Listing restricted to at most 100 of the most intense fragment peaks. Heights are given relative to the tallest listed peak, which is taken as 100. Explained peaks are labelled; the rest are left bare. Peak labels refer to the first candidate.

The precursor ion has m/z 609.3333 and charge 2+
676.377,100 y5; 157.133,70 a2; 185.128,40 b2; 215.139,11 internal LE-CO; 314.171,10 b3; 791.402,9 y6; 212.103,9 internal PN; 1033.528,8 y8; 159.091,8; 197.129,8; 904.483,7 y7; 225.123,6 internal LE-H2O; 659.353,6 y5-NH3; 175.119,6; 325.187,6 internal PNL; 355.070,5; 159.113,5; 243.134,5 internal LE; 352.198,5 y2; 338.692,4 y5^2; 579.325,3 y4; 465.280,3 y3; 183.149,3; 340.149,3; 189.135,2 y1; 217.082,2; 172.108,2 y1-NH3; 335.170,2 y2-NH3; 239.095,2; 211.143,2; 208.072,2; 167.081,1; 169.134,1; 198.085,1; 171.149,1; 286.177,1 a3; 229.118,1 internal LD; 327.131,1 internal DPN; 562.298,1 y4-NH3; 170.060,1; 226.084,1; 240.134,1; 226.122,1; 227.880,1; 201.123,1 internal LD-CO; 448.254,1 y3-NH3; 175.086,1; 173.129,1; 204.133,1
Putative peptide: ALELDPNLYR[+14.0157]
Match confidence: 0.90
Modifications: methylation on R10 | Formula: C55H88N14O17 | Error: +5.6 ppm | Intensity explained: 84% | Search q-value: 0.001 | Stretches of unproven order: A1-L2

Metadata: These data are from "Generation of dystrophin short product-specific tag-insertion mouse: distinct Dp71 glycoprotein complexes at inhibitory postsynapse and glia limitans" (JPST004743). The specimen is from Mus musculus. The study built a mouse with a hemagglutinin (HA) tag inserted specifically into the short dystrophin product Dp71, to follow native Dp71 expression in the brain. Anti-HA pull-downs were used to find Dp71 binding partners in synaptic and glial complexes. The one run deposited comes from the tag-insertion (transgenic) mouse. The enzyme used for digestion was trypsin. For these measurements the instrument was Q Exactive and fragmentation was done by HCD.